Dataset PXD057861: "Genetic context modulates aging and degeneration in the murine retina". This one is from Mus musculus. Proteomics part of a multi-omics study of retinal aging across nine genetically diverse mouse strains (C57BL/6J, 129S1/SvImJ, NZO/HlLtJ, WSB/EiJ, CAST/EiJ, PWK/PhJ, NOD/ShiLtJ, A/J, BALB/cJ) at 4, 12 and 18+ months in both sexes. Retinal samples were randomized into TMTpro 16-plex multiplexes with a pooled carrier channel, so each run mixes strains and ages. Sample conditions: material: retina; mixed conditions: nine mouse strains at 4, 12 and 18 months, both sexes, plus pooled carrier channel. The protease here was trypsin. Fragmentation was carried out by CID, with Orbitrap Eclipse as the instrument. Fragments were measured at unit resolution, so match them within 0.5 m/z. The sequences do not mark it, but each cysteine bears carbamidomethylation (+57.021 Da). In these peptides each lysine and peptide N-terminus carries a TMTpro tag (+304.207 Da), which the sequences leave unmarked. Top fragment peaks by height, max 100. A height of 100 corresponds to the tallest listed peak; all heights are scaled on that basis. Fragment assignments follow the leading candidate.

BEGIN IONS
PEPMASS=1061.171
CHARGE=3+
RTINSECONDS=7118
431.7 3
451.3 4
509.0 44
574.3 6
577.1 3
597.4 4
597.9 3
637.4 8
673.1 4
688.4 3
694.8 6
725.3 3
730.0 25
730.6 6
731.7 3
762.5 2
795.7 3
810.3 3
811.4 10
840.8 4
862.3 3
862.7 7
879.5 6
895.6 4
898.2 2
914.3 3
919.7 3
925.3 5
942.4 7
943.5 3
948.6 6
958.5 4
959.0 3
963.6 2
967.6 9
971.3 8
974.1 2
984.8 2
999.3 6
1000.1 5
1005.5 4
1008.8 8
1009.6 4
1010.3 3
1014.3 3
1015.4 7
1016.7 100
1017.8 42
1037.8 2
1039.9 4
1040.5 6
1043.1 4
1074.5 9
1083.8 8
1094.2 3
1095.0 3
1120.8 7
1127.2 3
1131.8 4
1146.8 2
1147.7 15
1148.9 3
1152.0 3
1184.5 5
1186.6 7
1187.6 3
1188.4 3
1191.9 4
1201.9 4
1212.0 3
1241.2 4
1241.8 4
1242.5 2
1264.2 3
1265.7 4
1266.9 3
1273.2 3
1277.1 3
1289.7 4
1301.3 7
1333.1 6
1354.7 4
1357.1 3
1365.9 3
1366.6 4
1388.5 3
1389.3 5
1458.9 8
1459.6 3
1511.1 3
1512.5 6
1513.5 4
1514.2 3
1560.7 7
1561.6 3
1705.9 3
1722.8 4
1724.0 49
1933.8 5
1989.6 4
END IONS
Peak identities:
- y1 +K, 451.3
- y2 +W, 637.4
- y6, 1016.7
- y6++, 509.0
- y7 +M, 1147.7
- y10 +PLT, 1458.9
- y10++, 730.0
- y11++ +Y, 811.4
- b5, 942.4
- b7 +DE, 1186.6
- b11, 1560.7
- b14 +YPL, 1933.8
- b14++, 967.6
- b16++ +TM, 1083.8
- b20++, 1273.2
- b16-H2O++, 1074.5
- b5 M+1, 943.5
- y6 M+1, 1017.8
- b7 M+1, 1187.6
- b11 M+1, 1561.6
What it could be:
  MTEEFDEDSGDYPLTMPGPQWK 99%
Modified residues: only the fixed ones; Elemental formula: C129[13C]14H211N27[15N]4O46S2; Protein: Cohesin subunit SA-1 (Stag1, Q9D3E6); Position in protein: 151-172; Protein's organism: Mus musculus; Measured neutral mass: 3180.491 Da; Residues whose order the peaks leave open: M1-F5, D6-E7, D8-D11, P13-L14, P17-Q20